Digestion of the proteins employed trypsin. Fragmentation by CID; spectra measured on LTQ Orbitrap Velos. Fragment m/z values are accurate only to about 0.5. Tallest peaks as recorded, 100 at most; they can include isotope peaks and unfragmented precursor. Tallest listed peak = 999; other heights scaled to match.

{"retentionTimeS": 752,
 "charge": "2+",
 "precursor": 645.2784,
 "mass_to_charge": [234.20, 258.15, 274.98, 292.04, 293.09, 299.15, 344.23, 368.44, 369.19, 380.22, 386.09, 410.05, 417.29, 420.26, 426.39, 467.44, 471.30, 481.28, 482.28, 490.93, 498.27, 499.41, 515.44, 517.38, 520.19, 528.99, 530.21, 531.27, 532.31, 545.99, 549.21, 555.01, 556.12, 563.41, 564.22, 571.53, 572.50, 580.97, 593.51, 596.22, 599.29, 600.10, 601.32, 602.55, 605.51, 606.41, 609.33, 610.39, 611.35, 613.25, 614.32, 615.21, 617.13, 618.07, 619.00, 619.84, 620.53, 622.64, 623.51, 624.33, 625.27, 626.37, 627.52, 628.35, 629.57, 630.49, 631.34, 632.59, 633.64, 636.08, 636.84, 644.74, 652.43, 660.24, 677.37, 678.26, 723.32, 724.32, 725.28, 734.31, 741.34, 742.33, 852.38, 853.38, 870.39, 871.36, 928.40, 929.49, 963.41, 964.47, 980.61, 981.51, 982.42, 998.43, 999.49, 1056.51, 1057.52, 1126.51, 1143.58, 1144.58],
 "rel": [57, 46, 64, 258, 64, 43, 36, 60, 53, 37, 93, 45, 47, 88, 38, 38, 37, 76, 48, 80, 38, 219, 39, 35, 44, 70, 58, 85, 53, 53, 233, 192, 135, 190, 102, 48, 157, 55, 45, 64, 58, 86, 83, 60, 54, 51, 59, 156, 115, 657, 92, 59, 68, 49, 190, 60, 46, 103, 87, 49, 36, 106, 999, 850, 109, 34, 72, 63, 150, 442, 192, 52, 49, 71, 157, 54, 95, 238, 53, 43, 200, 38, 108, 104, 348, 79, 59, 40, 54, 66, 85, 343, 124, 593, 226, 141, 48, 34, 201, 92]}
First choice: YQQEQGGHQSQ
Chance of being right: 99%
Could also be: n/a
Modified residues: none
Formula: C52H76N18O21
Precursor mass error: -0.8 ppm
Backbone bonds with an ion: 8 of 10
Peptide ends: one end was not made by the enzyme
Order taken from the database: Y1-Q2, G7-H8
Interpreted peaks: 234.20 [y2], 292.04 [b2], 344.23 [y3-18], 420.26 [b3], 481.28 [y4-18], 531.27 [b4-18], 549.21 [b4], 572.50 [b10(2+)], 596.22 [y6-17], 613.25 [y6], 614.32 [y6+i], 636.08 [precursor-18(2+)], 660.24 [b5-17], 677.37 [b5], 678.26 [b5+i], 723.32 [y7-18], 724.32 [y7-17], 725.28 [y7-17+i], 734.31 [b6], 741.34 [y7], 742.33 [y7+i], 852.38 [y8-18], 870.39 [y8], 871.36 [y8+i], 928.40 [b8], 929.49 [b8+i], 998.43 [y9], 999.49 [y9+i], 1056.51 [b9], 1057.52 [b9+i], 1143.58 [b10], 1144.58 [b10+i]